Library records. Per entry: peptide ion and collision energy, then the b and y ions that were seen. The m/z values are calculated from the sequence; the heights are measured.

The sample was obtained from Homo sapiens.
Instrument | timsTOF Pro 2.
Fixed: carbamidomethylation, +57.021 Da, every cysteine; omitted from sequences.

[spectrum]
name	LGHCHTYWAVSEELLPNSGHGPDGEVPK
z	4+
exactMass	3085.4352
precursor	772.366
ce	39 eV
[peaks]
435.190 : 464 = b7(2+)
528.229 : 656 = b8(2+)
529.298 : 477 = y5
563.748 : 834 = b9(2+)
613.282 : 583 = b10(2+)
645.807 : 775 = y13(2+)
656.798 : 470 = b11(2+)
702.349 : 497 = y14(2+)
721.320 : 464 = b12(2+)
758.891 : 589 = y15(2+)
785.841 : 1000 = b13(2+)
798.399 : 351 = y8
823.413 : 749 = y16(2+)
869.372 : 417 = b7
887.934 : 450 = y17(2+)
898.925 : 795 = b15(2+)
931.450 : 450 = y18(2+)
935.458 : 543 = y9
1016.503 : 464 = y20(2+)
1055.452 : 298 = b8
1079.512 : 285 = y11
1126.489 : 338 = b9
1225.557 : 702 = b10
1290.607 : 185 = y13
1403.691 : 331 = y14

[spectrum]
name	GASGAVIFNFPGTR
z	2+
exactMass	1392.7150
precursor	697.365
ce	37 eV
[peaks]
344.156 : 658 = b5
430.241 : 241 = y4
443.225 : 471 = b6
556.309 : 332 = b7
577.309 : 668 = y5
691.352 : 1000 = y6
703.377 : 139 = b8
817.420 : 444 = b9
838.421 : 305 = y7
951.505 : 369 = y8
964.489 : 380 = b10
1050.573 : 364 = y9
1121.610 : 187 = y10
1178.632 : 610 = y11

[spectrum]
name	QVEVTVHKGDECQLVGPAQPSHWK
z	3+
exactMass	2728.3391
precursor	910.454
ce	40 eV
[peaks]
504.257 : 686 = y9(2+)
553.791 : 542 = y10(2+)
654.336 : 536 = y5
793.420 : 523 = b7
812.393 : 654 = b14(2+)
861.928 : 608 = b15(2+)
921.515 : 333 = b8
950.484 : 274 = y8
1007.506 : 177 = y9
1038.513 : 353 = b19(2+)
1106.574 : 307 = y10
1199.084 : 1000 = b22(2+)
1251.613 : 477 = y22(2+)
1510.695 : 59 = b13

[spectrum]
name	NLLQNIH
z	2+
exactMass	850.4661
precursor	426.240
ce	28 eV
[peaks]
269.161 : 795 = y2
341.218 : 890 = b3
383.204 : 551 = y3
469.277 : 1000 = b4
511.262 : 740 = y4
624.346 : 984 = y5
696.404 : 646 = b6
737.430 : 653 = y6